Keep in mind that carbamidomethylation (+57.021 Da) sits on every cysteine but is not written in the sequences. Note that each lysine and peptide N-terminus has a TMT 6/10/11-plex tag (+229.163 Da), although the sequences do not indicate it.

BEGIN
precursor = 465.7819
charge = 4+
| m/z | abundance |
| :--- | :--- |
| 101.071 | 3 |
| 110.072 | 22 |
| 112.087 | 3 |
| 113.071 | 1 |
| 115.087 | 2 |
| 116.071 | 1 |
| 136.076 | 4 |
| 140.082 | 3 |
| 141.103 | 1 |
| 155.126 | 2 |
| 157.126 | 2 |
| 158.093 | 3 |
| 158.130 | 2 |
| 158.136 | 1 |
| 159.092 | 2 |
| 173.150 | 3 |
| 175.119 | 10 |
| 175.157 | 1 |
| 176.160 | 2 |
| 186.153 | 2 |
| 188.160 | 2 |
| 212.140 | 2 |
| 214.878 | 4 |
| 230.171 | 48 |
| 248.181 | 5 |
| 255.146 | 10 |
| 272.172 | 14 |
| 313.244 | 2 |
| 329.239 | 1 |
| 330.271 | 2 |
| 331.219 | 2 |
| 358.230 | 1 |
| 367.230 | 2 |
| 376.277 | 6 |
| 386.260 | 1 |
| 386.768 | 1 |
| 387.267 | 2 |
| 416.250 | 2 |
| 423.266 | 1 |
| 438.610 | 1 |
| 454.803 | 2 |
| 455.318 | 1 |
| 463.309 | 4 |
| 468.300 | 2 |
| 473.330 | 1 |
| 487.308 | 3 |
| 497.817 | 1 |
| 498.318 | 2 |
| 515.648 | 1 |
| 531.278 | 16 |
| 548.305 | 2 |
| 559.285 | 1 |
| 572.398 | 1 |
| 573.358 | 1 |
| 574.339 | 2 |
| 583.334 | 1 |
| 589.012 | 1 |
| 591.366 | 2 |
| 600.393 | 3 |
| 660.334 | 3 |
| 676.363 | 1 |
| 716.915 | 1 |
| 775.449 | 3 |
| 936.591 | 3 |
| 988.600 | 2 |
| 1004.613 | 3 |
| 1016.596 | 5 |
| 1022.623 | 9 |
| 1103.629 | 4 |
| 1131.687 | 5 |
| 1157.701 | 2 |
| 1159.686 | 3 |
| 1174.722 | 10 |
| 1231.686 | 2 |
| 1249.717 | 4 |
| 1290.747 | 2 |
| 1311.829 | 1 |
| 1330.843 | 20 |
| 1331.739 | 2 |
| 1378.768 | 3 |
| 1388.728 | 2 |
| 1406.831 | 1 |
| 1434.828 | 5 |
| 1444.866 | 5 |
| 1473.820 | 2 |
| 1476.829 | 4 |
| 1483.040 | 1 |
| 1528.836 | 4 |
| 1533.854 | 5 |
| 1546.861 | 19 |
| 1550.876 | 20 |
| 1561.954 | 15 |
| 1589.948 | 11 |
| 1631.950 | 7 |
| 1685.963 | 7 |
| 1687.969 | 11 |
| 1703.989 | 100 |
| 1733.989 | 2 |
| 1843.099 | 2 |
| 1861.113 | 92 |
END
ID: WDQKSQKPR, strong, 90%
PTMs: only the fixed ones
Molecular formula: C75[13C]12H141N20[15N]3O21
Mass error: -0.1 ppm
Matched intensity: 21%
Species: Homo sapiens
Precursor neutral mass: 1859.098 Da
Fragment annotation:
* 175.12 = y1
* 272.17 = y2
* 1444.87 = y8
* 416.25 = b1
* 531.28 = b2
* 1016.60 = b4
* 1103.63 = b5
* 1231.69 = b6
* 158.09 = y1-17
* 255.15 = y2-17
* 1311.83 = y7-18
* 988.60 = a4
* 101.07 = immonium Q
* 112.09 = immonium R-17
* 159.09 = immonium W
* 230.17 = tag ion

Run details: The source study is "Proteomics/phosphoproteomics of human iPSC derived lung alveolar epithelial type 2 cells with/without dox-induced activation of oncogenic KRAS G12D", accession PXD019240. The sample is from Homo sapiens. Sample conditions: strain: iPSC line with NKX2-1 GFP and SFTPC tdTomato reporters; material: iPSC-derived alveolar epithelial type 2 cells; genotype: doxycycline-inducible KRAS G12D in AAVS1; extract: whole proteome; tmt mix: doxycycline vs vehicle. The peptides result from digestion with trypsin. Instrument | Q Exactive HF-X. Peaks come from MaxQuant's processed lists, in which most multiply charged fragments are given as 1+.